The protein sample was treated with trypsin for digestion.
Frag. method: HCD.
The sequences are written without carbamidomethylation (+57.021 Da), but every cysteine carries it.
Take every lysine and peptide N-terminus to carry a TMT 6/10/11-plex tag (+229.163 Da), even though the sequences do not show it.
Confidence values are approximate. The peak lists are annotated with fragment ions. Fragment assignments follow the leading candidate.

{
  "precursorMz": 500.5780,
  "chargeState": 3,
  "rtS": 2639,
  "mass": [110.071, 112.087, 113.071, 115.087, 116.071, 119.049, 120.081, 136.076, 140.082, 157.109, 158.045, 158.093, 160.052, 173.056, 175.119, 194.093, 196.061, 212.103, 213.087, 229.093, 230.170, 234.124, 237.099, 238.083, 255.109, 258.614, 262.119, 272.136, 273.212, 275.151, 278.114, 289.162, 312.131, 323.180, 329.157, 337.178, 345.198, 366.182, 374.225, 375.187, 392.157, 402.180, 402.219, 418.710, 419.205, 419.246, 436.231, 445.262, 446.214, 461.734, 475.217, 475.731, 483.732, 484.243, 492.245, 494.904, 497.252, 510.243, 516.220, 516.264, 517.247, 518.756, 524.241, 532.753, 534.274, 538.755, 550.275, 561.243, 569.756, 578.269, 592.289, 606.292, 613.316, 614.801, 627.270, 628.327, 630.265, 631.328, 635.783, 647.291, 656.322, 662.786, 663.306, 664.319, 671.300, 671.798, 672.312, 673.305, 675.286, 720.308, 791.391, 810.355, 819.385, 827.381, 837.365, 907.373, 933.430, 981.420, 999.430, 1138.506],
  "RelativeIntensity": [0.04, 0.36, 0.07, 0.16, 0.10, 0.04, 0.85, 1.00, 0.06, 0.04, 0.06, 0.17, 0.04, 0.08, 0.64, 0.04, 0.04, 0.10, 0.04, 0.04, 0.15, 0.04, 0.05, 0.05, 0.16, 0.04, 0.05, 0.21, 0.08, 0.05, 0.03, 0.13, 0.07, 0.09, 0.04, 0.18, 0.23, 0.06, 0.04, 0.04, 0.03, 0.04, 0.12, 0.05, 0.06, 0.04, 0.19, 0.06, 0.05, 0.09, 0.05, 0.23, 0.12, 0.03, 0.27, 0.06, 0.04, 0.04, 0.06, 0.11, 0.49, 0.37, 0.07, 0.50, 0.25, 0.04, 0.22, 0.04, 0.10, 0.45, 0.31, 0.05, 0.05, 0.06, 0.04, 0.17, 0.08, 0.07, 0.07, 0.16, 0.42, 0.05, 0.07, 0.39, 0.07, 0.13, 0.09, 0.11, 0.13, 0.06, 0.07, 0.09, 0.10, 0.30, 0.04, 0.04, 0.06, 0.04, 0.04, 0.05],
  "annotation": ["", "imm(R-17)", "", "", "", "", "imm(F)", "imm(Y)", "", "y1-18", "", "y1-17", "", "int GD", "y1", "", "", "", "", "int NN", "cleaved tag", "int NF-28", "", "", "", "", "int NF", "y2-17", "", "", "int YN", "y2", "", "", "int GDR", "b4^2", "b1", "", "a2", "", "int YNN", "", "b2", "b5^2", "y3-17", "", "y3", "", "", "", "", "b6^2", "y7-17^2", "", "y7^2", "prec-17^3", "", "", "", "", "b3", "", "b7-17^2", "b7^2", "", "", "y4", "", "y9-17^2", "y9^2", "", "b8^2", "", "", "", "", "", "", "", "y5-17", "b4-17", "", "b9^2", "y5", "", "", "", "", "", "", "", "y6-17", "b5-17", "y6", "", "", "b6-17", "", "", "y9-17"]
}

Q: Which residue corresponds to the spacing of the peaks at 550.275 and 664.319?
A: The spacing comes out at 114.044. That corresponds to asparagine (N), residue mass 114.043.

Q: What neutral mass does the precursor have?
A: That works out to 1498.712 Da: (m/z − 1.00728) × 3.

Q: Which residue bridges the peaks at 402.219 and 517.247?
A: The gap comes to 115.028. The residue that fits is aspartate (D), residue mass 115.027.

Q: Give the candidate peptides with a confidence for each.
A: {"DGDRYNNFNR": 0.99}